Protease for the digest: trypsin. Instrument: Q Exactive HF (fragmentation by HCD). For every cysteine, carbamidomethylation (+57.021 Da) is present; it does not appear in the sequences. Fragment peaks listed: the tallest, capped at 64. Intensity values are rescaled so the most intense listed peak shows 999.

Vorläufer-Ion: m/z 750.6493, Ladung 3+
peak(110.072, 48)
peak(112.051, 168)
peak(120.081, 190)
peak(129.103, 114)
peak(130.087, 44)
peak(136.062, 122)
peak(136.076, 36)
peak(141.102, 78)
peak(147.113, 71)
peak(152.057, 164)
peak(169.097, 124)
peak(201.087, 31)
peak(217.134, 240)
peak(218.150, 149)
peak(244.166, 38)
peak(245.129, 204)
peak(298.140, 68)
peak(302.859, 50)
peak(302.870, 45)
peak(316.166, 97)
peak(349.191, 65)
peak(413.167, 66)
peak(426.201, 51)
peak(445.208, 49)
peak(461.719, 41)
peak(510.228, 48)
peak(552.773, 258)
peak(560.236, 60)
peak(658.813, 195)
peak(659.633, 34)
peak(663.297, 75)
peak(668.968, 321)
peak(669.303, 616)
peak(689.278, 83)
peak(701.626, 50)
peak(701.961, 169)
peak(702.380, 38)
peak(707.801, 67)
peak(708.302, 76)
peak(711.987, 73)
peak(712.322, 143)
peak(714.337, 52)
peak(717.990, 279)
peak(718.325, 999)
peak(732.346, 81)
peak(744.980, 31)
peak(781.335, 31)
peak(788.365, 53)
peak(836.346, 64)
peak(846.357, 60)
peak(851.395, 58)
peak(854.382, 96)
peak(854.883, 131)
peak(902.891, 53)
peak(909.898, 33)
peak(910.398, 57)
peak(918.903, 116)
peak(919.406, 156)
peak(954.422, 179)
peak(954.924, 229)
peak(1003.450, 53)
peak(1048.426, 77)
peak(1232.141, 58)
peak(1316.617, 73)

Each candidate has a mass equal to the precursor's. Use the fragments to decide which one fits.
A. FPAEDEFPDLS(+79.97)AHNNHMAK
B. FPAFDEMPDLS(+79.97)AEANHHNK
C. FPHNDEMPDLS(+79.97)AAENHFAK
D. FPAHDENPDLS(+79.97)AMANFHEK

A, sequence FPAEDEFPDLS(+79.97)AHNNHMAK.

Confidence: almost certain
Peak assignments:
717.990 → parent-98^3
552.773 → y10-98^2
217.134 → a2
954.924 → y17-98^2+i
245.129 → b2
658.813 → y12-98^2
120.081 → immonium F
954.422 → y17-98^2
919.406 → y16-98^2+i
218.150 → y2
854.883 → y15-98^2+i
918.903 → y16-98^2
129.103 → y1-18
316.166 → b3
854.382 → y15-98^2
689.278 → b6
732.346 → y13-98^2
1048.426 → b9
708.302 → y12^2+i
1316.617 → y12-98
147.113 → y1
298.140 → internal PAE
707.801 → y12^2
413.167 → internal PAED
349.191 → y3
836.346 → b7
560.236 → b5
851.395 → y7
714.337 → y6
426.201 → y7^2
701.626 → y18^3
445.208 → b4
110.072 → immonium H
130.087 → y1-17
461.719 → y8^2
781.335 → y13^2
744.980 → parent-17^3